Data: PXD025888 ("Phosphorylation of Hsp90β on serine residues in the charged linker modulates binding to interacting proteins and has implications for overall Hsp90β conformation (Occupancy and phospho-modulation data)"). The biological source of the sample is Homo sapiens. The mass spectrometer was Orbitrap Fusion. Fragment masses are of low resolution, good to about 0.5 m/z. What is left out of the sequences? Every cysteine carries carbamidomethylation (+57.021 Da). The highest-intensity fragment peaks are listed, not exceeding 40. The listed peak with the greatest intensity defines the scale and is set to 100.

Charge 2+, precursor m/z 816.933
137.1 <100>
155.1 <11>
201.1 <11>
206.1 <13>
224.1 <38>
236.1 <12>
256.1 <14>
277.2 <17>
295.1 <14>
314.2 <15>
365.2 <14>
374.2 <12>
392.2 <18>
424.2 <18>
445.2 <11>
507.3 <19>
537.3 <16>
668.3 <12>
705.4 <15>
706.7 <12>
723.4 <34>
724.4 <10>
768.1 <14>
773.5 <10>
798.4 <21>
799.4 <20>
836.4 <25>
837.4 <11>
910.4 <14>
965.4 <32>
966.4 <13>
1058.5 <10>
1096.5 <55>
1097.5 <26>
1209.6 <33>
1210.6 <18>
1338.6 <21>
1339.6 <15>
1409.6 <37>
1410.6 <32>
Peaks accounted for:
ion	m/z
y1	155.1
y2	256.1
y3	392.2
y4	507.3
y6	723.4
y7	836.4
y8	965.4
y9	1096.5
y10	1209.6
y11	1338.6
y12	1409.6
y13++	773.5
b2	224.1
b3	295.1
b4	424.2
b5	537.3
b6	668.3
b8	910.4
y1-H2O	137.1
y3-H2O	374.2
b2-H2O	206.1
b3-H2O	277.2
y12++ or y6-H2O	705.4
y6 isotope	724.4
y7 isotope	837.4
y8 isotope	966.4
y9 isotope	1097.5
y10 isotope	1210.6
y11 isotope	1339.6
y12 isotope	1410.6
Candidate: SK[+8.0142]AELMEISEDK[+8.0142]TK[+8.0142] (99%)
PTMs: a heavy SILAC label on K2, a heavy SILAC label on K12 and a heavy SILAC label on K14
Elemental formula: C49[13C]18H117N11[15N]6O26S
Calculated mass: 1631.8502 Da
Matched intensity: 83%
Bonds covered: 12 of 13
Taxon: Homo sapiens
Order not fixed by the main ion series: S9-E10